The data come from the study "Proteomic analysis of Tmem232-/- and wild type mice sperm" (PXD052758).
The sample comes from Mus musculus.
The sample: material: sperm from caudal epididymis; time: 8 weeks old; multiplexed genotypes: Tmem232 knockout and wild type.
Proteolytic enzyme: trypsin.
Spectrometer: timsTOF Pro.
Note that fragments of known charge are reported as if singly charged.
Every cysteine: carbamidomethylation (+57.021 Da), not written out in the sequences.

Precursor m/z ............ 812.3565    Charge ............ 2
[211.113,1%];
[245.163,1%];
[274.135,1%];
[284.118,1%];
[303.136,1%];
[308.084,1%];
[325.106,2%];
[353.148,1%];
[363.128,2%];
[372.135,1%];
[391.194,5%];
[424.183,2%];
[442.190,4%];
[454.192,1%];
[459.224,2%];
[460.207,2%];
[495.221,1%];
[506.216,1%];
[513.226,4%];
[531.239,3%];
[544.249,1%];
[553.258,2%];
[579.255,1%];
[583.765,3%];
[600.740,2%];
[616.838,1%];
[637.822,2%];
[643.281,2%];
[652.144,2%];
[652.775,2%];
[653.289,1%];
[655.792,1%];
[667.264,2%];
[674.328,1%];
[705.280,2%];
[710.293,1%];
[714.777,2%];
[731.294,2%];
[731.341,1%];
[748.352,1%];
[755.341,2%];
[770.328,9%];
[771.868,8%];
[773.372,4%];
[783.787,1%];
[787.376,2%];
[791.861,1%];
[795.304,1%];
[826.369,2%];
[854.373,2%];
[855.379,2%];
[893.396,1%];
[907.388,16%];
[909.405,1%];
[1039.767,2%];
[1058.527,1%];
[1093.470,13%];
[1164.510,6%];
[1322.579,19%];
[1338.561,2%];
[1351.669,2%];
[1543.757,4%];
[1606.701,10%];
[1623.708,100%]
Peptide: DSVSAAWHTYDTDR (confidence 99%)
Formula: C69H98N20O26 | Matched intensity: 68% | Bonds covered: 7 of 13 | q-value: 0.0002 | Taxon: Mus musculus | Order not fixed by the main ion series: D1-V3, S4-A5, T9-Y10, T12-R14
Fragment annotation: 391.19 (y3) | 506.22 (y4) | 770.33 (y6) | 907.39 (y7) | 454.19 (y7++) | 1093.47 (y8) | 1164.51 (y9) | 1322.58 (y11) | 460.21 (b5) | 531.24 (b6) | 854.37 (b8) | 652.78 (y11-H2O++) | 653.29 (y11-NH3++) | 442.19 (b5-H2O) | 513.23 (b6-H2O) | 274.14 (a3) | 1623.71 (precursor) | 855.38 (b8 isotope)